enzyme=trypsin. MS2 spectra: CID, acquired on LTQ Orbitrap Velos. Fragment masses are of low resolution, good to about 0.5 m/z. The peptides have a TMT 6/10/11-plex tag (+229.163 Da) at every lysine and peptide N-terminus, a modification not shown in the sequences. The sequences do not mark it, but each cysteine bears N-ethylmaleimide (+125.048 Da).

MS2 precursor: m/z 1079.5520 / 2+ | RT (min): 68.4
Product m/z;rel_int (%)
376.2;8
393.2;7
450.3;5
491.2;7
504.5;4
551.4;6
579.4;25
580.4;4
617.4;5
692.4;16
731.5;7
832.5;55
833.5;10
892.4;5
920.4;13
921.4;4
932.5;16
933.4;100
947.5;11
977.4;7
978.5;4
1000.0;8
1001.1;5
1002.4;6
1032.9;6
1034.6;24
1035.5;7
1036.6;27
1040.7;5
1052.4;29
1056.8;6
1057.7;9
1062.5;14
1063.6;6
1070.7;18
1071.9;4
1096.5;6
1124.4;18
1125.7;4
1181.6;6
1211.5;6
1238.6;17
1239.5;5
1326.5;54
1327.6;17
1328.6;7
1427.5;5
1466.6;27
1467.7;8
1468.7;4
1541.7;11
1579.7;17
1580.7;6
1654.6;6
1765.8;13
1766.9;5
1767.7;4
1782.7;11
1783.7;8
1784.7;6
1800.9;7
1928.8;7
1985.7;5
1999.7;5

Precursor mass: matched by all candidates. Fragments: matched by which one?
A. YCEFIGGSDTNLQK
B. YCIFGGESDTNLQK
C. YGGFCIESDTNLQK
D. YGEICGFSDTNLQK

D.

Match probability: 0.99
Assignments: 376.2 [y1]; 393.2 [b1]; 450.3 [b2]; 504.5 [y2]; 551.4 [a3]; 579.4 [b3]; 580.4 [b3 13C]; 617.4 [y3]; 692.4 [b4]; 731.5 [y4]; 832.5 [y5]; 833.5 [y5 13C]; 892.4 [a5]; 920.4 [b5]; 921.4 [b5 13C]; 947.5 [y6]; 977.4 [b6]; 978.5 [b6 13C]; 1034.6 [y7]; 1035.5 [y7 13C]; 1070.7 [parent-H2O++]; 1096.5 [a7]; 1124.4 [b7]; 1181.6 [y8]; 1211.5 [b8]; 1238.6 [y9]; 1239.5 [y9 13C]; 1326.5 [b9]; 1327.6 [b9 13C]; 1427.5 [b10]; 1466.6 [y10]; 1467.7 [y10 13C]; 1541.7 [b11]; 1579.7 [y11]; 1580.7 [y11 13C]; 1654.6 [b12]; 1765.8 [y13 or b13-NH3]; 1782.7 [b13]; 1783.7 [b13 13C]